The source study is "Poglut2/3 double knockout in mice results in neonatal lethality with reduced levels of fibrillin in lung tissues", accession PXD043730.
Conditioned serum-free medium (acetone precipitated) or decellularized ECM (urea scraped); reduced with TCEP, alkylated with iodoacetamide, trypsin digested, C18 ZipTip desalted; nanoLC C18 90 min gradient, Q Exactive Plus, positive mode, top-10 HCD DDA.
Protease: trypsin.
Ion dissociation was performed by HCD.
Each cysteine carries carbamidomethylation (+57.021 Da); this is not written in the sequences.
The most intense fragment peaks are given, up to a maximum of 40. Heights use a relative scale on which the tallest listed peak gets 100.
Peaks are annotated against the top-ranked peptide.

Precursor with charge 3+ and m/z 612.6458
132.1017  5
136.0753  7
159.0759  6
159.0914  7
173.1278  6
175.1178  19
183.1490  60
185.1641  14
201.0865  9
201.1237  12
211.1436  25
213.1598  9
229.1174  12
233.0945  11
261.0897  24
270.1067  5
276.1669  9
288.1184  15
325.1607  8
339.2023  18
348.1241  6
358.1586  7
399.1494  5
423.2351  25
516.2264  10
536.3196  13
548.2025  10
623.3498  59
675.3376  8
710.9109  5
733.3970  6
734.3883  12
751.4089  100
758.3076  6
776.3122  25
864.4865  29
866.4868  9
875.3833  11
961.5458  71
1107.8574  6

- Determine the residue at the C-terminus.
  Arginine [R].

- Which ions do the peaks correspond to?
  159.0759	SA internal
173.1278	SI-CO internal
175.1178	y1
183.1490	PI-CO internal
201.0865	AE internal
201.1237	SI internal
211.1436	PI internal
229.1174	LD internal
233.0945	a2
261.0897	b2
270.1067	ESA-H2O internal
276.1669	y2
288.1184	ESA internal
339.2023	PIQ internal
348.1241	b3
358.1586	ELD internal
423.2351	y3
536.3196	y4
548.2025	b5
623.3498	y5
733.3970	y6-H2O
734.3883	y6-NH3
751.4089	y6
758.3076	b7-H2O
776.3122	b7
864.4865	y7
875.3833	b8
961.5458	y8

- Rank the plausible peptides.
  MESAELDVPIQSIFTR (confidence 99%)

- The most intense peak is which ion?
  For m/z 751.4089, the assignment is y6: the last 6 residues (QSIFTR), charge 1+.

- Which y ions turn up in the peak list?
  y1, y2, y3, y4, y5, y6, y7 and y8.

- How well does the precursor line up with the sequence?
  Expected m/z 612.6451; deviation +1.1 ppm.

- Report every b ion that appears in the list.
  b2, b3, b5, b7 and b8.